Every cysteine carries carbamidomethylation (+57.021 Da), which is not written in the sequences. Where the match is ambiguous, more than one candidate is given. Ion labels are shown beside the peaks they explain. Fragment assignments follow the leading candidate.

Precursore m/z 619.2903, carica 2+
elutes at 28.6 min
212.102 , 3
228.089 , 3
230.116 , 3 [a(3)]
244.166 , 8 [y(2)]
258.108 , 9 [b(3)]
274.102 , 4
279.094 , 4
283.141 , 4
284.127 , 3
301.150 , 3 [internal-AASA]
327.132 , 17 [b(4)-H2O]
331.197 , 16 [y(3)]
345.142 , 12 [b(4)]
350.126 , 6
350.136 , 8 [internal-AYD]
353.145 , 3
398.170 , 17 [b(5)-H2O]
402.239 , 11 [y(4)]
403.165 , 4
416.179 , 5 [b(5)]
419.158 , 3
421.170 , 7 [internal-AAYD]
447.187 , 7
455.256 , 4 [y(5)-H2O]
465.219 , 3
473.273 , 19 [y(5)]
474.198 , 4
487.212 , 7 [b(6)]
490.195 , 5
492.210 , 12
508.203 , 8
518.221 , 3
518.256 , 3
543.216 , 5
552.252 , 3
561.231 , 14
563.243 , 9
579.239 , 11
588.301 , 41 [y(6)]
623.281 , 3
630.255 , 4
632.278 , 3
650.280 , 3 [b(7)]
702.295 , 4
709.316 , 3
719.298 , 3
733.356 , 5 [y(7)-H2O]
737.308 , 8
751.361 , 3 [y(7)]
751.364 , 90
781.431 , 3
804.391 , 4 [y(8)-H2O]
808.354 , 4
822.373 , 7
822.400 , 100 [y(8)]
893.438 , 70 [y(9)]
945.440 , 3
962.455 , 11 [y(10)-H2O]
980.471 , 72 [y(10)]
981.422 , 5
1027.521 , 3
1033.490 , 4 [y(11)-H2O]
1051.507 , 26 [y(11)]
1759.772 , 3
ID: DAASAAYDAASPK
Certainty: 0.99
Modifications: none
Precursor error: +3.1 ppm

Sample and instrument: The origin of the sample is Adineta vaga. Sample conditions: material: whole animal soluble protein extract. Enzyme used for proteolysis: trypsin. Instrument of acquisition: timsTOF Pro.